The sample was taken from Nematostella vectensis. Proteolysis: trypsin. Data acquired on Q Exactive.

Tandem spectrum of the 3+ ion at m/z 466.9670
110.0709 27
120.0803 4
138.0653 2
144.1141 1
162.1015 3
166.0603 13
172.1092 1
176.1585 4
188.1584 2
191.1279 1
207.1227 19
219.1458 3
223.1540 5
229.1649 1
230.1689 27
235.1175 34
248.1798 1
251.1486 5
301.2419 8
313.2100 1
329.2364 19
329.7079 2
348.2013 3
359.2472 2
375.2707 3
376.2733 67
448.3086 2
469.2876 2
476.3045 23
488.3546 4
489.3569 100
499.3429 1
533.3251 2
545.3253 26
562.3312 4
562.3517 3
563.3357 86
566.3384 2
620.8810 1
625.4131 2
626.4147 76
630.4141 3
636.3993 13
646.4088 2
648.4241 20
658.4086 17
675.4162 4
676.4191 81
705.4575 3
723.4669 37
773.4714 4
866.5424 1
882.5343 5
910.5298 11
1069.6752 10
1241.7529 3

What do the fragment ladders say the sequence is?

The uncharged mass of the precursor at m/z 466.9670 (3+) is 1397.879 Da.

y series, reading in from the C-terminus, initial value water plus a proton (19.018):
y1 376.2733: +357.2555 = K(+229.16)
y2 489.3569: +113.0836 = L/I
y3 626.4147: +137.0578 = H
y4 723.4669: +97.0522 = P
Intact peptide (MH+) less the final y ion: 675.42 = a gap (residues unknown)

b ions: N-terminus first, starting mass one proton (1.007):
b1 329.2364: +328.2291 = V with the terminal +229.16
b2 476.3045: +147.0681 = F
b3 563.3357: +87.0312 = S
b4 676.4191: +113.0834 = L/I
b5 773.4714: +97.0523 = P
b6 910.5298: +137.0584 = H
From the final b ion to the full peptide (MH+, water subtracted): 470.35 = tentatively K(+229.16) + L/I, order unknown

The assignment is [TMT6plex]-VFSLPHLK[TMT6plex], and calculation gives its mass as 1397.880 Da. The mass differences alone cannot distinguish L from I.

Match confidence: 99%
Peaks accounted for: y1 at 376.2733; y2 at 489.3569; y3 at 626.4147; y4 at 723.4669; b1 at 329.2364; b2 at 476.3045; b3 at 563.3357; b4 at 676.4191; b5 at 773.4714; b6 at 910.5298; y1-17 at 359.2472; y4-18 at 705.4575; b3-18 at 545.3253; b4-18 at 658.4086; a1 at 301.2419; a2 at 448.3086; a4 at 648.4241; a6 at 882.5343; internal-PH-28 at 207.1227; internal-HL-28 at 223.1540; internal-PH at 235.1175; internal-HL at 251.1486; internal-LPH at 348.2013; H immonium at 110.0709; F immonium at 120.0803; intact tag at 230.1689